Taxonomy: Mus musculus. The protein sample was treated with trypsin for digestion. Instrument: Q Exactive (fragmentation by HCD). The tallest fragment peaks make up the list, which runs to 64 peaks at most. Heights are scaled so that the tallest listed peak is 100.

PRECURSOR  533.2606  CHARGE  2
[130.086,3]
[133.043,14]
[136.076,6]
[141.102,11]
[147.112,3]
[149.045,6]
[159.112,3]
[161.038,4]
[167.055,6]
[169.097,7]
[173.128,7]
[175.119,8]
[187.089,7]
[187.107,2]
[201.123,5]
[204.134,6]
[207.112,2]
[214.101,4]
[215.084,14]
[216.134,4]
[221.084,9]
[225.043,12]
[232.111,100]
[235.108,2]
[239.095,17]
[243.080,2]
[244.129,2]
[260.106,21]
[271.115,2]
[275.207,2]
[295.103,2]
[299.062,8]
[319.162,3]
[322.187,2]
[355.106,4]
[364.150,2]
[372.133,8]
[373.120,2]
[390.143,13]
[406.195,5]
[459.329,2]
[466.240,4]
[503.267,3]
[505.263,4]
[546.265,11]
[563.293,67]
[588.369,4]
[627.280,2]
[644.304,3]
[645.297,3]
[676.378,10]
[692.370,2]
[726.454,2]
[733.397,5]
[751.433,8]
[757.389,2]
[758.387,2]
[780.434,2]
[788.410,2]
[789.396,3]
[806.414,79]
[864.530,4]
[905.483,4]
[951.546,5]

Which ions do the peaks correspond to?
133.043 a1+; 136.076 Imm-Y; 175.119 y1+; 232.111 a2+; 260.106 b2+; 692.370 y6+; 788.410 y7-H2O+; 789.396 y7-NH3+; 806.414 y7+; 905.483 y8+

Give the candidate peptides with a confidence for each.
C(cam)VNLPGSYR
Reliability: 95%